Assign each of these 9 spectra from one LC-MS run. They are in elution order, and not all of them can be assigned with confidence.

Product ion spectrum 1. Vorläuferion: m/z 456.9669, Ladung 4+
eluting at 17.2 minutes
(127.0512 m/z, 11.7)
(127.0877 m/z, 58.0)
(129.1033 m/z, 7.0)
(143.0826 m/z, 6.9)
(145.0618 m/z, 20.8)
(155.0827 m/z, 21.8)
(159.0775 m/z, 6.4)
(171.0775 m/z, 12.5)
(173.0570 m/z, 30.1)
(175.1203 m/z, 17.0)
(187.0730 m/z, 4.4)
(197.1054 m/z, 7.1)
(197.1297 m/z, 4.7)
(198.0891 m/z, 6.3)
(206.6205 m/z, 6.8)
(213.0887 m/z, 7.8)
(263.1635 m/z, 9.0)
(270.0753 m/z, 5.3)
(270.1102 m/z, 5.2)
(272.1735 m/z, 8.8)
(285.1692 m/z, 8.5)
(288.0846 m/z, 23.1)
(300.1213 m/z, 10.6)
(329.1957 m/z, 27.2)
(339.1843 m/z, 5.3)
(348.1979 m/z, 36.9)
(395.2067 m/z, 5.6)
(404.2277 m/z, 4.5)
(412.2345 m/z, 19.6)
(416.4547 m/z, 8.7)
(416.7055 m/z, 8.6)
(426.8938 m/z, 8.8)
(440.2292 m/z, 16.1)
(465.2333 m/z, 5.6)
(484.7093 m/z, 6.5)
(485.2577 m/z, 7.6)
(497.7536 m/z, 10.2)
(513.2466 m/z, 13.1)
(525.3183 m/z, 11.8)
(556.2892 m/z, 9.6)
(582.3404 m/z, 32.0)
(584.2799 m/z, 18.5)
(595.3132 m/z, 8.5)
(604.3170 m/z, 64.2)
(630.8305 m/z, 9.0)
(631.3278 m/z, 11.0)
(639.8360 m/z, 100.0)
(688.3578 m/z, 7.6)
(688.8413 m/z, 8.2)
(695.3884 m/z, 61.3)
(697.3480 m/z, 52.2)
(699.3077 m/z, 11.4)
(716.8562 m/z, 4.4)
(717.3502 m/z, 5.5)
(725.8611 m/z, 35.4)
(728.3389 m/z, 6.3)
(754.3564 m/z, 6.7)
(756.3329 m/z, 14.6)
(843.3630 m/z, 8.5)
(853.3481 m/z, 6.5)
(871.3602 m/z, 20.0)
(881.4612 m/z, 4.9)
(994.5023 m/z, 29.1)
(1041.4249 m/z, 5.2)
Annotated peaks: no assignments
Call: not identified

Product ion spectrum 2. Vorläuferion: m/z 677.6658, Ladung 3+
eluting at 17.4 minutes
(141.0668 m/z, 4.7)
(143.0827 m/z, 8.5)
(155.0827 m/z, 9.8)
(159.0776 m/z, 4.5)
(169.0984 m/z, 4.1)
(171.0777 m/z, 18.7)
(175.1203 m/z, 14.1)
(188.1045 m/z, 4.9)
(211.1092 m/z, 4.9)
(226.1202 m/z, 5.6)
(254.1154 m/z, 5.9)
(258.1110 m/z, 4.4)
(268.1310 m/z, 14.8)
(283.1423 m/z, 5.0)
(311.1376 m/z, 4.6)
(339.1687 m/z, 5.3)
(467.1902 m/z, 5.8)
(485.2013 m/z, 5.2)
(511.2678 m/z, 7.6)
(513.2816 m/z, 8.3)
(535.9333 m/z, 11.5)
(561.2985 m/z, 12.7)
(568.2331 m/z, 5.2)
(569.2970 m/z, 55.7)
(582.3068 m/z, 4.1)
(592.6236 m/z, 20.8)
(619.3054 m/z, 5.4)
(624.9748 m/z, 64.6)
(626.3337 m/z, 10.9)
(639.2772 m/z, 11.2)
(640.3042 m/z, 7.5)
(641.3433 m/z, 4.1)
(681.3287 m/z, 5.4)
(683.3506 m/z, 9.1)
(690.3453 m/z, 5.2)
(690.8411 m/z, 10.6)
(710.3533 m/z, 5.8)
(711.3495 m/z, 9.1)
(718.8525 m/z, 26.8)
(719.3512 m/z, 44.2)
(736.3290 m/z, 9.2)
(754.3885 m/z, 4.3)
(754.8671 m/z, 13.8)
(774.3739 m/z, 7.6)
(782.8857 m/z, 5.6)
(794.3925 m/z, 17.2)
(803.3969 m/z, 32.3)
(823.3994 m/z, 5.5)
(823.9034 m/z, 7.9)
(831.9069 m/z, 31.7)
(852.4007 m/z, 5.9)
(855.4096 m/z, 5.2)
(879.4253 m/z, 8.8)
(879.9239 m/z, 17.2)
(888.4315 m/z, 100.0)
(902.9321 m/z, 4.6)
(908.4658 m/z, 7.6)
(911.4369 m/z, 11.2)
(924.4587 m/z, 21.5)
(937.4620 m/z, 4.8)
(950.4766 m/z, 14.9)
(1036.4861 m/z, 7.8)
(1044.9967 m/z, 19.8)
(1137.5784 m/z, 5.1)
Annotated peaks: no assignments
Call: not identified

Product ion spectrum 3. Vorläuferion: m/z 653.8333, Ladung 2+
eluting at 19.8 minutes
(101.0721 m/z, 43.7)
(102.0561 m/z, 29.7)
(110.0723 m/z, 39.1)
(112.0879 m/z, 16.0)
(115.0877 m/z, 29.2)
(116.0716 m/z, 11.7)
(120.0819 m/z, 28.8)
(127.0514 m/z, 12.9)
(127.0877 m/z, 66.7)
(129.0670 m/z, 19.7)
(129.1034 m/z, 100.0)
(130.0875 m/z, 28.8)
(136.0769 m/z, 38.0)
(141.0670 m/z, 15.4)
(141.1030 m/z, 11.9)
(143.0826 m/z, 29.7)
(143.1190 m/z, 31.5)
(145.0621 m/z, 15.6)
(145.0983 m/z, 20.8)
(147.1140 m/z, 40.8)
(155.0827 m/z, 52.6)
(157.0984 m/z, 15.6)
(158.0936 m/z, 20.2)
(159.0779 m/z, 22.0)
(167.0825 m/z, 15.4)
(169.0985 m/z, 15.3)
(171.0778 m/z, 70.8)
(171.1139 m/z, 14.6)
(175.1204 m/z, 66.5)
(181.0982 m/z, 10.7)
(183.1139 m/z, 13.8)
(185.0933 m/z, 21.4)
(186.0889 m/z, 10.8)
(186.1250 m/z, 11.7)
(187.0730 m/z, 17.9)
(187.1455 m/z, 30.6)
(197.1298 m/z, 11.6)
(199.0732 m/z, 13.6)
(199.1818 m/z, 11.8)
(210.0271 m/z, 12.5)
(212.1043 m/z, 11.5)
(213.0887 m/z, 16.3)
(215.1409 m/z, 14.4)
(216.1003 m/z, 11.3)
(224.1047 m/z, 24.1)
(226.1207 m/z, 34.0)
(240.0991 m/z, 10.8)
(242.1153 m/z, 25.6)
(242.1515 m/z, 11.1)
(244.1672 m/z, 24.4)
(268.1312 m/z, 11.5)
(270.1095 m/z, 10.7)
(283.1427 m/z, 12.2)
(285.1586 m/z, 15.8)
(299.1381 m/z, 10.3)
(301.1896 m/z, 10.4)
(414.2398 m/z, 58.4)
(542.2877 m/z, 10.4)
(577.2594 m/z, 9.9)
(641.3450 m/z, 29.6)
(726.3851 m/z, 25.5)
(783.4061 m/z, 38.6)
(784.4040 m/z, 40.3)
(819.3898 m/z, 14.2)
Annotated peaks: no assignments
Call: none found

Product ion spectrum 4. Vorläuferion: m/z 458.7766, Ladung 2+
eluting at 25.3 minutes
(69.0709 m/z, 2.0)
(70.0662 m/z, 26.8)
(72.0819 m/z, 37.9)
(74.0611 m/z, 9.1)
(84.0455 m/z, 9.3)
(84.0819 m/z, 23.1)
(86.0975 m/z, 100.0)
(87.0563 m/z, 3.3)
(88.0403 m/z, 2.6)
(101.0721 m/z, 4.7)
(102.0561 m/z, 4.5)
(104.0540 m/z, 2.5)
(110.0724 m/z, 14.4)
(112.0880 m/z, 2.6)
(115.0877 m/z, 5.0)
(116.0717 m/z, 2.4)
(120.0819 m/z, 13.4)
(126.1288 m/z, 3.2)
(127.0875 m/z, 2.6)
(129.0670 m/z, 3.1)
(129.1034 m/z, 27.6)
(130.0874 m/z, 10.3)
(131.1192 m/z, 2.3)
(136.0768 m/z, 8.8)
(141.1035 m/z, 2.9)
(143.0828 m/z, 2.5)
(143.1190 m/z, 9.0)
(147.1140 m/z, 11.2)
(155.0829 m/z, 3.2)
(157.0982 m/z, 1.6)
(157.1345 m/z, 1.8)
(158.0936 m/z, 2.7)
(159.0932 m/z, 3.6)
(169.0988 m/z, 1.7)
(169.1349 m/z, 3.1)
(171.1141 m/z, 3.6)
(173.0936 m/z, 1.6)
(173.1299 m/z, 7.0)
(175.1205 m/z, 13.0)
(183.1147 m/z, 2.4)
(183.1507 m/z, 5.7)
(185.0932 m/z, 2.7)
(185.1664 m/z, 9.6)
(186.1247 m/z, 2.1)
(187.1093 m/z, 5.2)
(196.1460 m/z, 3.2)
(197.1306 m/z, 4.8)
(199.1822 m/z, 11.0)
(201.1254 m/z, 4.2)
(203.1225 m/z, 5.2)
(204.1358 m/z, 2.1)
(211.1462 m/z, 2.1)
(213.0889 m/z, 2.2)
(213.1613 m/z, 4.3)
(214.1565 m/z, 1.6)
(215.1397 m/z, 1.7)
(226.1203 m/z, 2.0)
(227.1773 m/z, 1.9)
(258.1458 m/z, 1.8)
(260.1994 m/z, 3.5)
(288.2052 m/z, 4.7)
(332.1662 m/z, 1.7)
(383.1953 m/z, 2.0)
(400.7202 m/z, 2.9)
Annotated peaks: no assignments
Call: unidentified

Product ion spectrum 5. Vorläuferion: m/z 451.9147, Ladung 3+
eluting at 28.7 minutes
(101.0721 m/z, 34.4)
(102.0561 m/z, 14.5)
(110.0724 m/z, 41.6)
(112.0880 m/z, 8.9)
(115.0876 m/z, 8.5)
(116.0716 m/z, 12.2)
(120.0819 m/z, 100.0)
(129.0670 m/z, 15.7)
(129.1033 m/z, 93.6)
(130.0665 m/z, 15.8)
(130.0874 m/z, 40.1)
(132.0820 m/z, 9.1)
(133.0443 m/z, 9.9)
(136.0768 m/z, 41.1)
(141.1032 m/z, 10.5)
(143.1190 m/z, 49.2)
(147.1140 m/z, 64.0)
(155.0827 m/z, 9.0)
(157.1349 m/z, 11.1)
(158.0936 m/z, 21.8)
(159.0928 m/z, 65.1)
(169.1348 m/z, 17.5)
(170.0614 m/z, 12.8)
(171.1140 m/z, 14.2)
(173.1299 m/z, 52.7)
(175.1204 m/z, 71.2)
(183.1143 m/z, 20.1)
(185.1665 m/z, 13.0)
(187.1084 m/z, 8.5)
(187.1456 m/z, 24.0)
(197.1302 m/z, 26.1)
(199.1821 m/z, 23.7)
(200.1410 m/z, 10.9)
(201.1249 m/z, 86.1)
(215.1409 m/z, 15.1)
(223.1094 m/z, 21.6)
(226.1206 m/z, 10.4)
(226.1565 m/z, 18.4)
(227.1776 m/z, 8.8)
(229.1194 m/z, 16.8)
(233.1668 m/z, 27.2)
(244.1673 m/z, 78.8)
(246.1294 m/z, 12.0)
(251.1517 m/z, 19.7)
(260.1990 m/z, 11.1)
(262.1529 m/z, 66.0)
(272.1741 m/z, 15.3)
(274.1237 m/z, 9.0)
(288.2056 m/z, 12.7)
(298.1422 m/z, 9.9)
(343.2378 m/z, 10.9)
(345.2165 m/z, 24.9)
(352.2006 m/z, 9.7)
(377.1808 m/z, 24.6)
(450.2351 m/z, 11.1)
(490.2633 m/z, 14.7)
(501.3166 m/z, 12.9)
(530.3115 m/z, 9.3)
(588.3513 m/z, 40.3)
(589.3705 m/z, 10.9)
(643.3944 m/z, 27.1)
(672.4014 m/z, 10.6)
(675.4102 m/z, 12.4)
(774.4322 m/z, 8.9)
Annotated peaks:
175.1204 y1
262.1529 y2
110.0724 H immonium
377.1808 y3
158.0936 y1-NH3
251.1517 b2
490.2633 y4
352.2006 b3
112.0880 R-NH3 immonium
Call: LHTLGDNLLDSR
How sure: 0.85
Other possibilities: none

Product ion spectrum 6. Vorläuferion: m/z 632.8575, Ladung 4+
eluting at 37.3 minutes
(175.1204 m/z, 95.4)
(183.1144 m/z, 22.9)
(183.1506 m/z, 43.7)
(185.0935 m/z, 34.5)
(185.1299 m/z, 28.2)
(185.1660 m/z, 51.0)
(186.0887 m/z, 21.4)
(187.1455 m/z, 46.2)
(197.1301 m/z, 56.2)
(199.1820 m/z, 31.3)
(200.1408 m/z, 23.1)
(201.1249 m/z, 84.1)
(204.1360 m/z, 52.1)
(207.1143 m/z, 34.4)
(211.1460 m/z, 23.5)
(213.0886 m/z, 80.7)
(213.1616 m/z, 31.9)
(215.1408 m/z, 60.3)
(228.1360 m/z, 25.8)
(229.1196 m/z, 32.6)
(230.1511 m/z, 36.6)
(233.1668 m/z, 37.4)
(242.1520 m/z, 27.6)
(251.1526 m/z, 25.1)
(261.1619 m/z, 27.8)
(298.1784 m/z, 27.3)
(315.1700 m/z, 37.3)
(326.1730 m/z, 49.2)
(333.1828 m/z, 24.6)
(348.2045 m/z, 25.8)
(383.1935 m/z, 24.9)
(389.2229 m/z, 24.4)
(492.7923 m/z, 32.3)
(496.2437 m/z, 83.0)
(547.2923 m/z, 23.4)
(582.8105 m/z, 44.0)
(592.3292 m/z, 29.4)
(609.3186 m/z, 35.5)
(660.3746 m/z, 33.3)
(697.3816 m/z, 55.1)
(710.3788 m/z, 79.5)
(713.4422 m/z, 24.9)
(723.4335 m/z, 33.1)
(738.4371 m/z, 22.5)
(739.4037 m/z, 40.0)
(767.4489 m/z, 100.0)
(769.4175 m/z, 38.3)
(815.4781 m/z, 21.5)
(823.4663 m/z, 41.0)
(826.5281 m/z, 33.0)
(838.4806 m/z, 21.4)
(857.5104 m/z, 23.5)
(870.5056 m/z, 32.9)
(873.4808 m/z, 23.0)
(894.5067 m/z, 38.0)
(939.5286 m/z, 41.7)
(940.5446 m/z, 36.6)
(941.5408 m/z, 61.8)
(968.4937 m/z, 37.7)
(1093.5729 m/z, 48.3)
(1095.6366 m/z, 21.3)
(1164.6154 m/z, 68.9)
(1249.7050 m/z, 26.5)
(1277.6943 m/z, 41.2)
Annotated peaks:
496.2437 y4
710.3788 y6
697.3816 b13^2+
204.1360 y2
823.4663 y7
894.5067 y8
315.1700 y3-H2O
230.1511 b2
609.3186 y5
333.1828 y3
Call: TKPVTGNLRPEEALQALTIYEGK
How sure: 0.90
Other possibilities: none

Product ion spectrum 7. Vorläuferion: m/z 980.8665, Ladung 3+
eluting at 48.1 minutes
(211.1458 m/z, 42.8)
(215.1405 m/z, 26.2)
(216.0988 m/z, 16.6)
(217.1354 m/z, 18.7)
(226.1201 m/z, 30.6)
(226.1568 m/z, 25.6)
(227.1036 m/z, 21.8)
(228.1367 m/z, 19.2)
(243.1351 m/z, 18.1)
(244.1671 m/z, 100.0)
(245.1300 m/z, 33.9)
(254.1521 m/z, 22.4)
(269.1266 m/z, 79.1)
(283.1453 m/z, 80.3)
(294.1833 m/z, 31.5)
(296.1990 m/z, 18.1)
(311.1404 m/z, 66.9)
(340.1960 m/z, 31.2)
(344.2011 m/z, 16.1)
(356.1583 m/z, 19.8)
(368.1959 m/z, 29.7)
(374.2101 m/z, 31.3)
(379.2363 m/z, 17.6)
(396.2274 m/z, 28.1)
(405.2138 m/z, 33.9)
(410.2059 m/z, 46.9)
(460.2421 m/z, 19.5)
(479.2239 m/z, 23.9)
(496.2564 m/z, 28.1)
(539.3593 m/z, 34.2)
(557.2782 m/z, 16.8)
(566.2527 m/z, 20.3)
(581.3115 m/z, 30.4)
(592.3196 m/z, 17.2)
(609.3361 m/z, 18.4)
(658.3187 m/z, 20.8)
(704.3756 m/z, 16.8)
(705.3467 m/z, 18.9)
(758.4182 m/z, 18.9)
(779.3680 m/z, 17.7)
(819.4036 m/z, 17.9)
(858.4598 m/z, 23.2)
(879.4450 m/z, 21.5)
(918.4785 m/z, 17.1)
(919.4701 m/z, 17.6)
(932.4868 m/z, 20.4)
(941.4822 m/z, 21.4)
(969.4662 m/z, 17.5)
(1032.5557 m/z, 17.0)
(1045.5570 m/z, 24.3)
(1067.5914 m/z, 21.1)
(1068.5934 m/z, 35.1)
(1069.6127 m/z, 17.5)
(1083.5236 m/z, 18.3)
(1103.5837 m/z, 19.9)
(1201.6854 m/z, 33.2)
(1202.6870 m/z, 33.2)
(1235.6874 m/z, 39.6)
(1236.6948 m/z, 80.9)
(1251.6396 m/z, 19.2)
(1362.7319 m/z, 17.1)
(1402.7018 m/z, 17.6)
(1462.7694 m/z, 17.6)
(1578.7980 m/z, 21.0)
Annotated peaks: no assignments
Call: unknown

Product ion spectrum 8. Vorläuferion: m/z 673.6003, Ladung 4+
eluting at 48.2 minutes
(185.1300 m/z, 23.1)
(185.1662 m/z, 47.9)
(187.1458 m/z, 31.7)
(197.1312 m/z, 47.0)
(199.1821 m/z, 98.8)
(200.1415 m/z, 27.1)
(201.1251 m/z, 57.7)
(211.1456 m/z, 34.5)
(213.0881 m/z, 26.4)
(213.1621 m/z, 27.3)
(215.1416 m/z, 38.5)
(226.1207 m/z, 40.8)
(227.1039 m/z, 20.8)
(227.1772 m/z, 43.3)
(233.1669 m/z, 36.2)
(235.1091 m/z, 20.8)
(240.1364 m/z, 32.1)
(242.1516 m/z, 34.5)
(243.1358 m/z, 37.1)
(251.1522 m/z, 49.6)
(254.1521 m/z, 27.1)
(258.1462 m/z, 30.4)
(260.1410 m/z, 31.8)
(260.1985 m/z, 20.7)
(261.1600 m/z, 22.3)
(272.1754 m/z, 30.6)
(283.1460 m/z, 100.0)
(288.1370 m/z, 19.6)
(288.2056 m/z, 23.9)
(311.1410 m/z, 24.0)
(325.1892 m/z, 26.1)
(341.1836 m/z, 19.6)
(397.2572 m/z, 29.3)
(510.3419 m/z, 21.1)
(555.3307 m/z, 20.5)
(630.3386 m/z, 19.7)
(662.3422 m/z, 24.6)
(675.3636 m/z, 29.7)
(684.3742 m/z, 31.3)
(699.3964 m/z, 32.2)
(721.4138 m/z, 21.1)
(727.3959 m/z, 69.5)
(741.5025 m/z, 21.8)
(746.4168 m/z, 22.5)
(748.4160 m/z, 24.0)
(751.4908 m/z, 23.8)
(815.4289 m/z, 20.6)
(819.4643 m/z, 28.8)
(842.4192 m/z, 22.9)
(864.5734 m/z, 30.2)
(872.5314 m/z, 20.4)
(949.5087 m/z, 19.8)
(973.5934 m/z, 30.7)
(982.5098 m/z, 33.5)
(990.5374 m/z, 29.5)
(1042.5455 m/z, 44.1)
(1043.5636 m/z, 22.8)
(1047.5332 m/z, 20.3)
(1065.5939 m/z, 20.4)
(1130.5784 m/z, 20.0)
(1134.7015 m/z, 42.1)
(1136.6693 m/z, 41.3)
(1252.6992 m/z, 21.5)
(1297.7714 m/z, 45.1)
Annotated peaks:
283.1460 a2
201.1251 y4-NH3^2+
1042.5455 y9
684.3742 y6
311.1410 b2
555.3307 y5
Call: YFTWDPTRFPQPLNMLEHLASK
How sure: 0.60
Other possibilities: none

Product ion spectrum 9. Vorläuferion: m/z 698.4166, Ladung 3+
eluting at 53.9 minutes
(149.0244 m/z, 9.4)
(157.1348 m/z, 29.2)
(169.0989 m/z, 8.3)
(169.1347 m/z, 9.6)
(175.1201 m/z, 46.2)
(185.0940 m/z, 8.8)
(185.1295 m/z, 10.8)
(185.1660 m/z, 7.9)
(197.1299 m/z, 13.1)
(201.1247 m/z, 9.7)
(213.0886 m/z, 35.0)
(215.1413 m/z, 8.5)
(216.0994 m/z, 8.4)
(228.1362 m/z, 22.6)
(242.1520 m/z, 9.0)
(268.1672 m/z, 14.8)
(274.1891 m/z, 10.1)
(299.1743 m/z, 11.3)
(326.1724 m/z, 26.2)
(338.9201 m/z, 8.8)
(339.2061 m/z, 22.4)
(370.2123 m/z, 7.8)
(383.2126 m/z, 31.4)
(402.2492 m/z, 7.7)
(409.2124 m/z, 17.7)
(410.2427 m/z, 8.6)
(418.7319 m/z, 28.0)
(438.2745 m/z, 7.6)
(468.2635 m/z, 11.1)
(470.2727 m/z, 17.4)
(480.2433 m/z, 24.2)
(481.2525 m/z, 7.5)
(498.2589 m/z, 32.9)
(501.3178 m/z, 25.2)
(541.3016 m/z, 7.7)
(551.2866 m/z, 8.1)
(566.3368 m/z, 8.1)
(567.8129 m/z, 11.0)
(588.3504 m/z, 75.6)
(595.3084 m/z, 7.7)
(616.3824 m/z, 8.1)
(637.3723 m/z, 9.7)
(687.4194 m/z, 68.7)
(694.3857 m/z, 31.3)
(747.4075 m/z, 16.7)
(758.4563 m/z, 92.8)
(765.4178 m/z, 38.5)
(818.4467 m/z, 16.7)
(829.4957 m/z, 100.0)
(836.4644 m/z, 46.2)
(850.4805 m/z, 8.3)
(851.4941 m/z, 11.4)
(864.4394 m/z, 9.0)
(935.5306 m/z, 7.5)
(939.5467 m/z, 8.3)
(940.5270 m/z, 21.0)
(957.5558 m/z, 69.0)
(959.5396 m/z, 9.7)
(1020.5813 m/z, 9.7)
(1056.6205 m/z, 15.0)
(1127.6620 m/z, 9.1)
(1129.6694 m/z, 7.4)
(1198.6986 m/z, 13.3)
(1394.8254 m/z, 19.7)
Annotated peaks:
175.1201 y1
694.3857 b7
157.1348 a2
299.1743 b3
185.1295 b2
935.5306 b9
Call: ALNNLPALQAMTLALNRIR
How sure: 0.30
Other possibilities: none

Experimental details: Species in the dataset: Rattus norvegicus and Cavia porcellus. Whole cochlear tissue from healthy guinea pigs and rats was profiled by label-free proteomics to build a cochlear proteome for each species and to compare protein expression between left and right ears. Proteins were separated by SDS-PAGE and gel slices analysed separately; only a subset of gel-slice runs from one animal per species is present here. Cleavage enzyme: trypsin. Acquisition: HCD on Q Exactive.